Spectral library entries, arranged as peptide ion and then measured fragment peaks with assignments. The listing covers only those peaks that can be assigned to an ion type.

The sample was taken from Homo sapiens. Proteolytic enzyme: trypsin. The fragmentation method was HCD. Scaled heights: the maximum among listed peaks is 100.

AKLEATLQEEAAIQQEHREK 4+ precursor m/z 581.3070
• 200.139 → 11 = b2
• 242.151 → 16 = internal LQ
• 258.108 → 8 = internal QE
• 355.215 → 9 = b7-18^2+
• 432.255 → 11 = y3
• 442.266 → 12 = b4
• 468.736 → 12 = y7-18^2+
• 469.232 → 20 = y7-17^2+
• 477.745 → 12 = y7^2+
• 513.305 → 16 = b5
• 534.284 → 28 = y8^2+
• 569.315 → 31 = y4
• 569.803 → 50 = y9^2+
• 596.340 → 52 = b6-18
• 596.804 → 7 = y10-17^2+
• 605.321 → 67 = y10^2+
• 614.352 → 60 = b6
• 660.837 → 22 = y11-18^2+
• 669.841 → 67 = y11^2+
• 698.359 → 20 = y5
• 709.426 → 24 = b7-18
• 725.359 → 34 = y12-18^2+
• 727.435 → 30 = b7
• 734.363 → 100 = y12^2+
• 789.395 → 19 = y13-18^2+
• 789.882 → 70 = y13-17^2+
• 798.393 → 35 = y13^2+
• 826.416 → 34 = y6
• 855.497 → 16 = b8
• 936.462 → 11 = y7-18
• 937.450 → 14 = y7-17
• 954.476 → 40 = y7
• 984.543 → 7 = b9
• 1067.563 → 14 = y8
Assignment confidence: 99%